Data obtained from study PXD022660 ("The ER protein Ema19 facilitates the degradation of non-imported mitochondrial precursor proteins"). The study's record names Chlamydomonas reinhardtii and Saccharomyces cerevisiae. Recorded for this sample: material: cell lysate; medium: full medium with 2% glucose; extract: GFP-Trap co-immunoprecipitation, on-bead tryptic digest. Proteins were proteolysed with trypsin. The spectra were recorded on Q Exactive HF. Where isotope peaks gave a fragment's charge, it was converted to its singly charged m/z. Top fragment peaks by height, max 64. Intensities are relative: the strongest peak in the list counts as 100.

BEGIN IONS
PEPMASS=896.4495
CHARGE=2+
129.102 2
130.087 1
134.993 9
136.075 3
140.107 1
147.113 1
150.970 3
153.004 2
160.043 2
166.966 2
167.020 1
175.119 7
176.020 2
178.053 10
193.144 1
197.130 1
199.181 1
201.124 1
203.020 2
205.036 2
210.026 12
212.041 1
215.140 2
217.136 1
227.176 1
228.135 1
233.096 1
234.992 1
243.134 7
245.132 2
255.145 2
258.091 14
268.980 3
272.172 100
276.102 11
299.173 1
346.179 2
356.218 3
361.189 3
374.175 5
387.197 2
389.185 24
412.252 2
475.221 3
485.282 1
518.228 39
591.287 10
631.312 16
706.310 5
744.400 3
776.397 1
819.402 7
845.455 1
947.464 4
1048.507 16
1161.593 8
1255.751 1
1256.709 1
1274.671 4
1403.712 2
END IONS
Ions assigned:
175.119 y1 +R
272.172 y2 +P
387.197 y3 +D
591.287 y5 +GF
706.310 y6 +D
819.402 y7 +L
947.464 y8 +Q
1048.507 y9 +T
1161.593 y10 +I
1274.671 y11 +L
1403.712 y12 +E
276.102 b2 +(carb)-TM
389.185 b3 +L
518.228 b4 +E
631.312 b5 +L
744.400 b6 +I
845.455 b7 +T
255.145 y2-17
258.091 b2-18
361.189 a3
197.130 internal IT-18
199.181 internal LI-28
215.140 internal IT
217.136 internal ML-28
227.176 internal LI
243.134 internal LE
245.132 internal ML
356.218 internal LEL
374.175 internal MLE
Assignment: (carb)-TMLELITQLDGFDPR, 90%
PTMs: carbamylation on the N-terminus; Theoretical neutral mass: 1790.8873 Da; Precursor mass error: -1.6 ppm; Intensity explained: 79%; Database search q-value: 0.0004; Organism: Saccharomyces cerevisiae; Neutral mass: 1790.884 Da; Residues the ladder does not order: T1-M2, G11-F12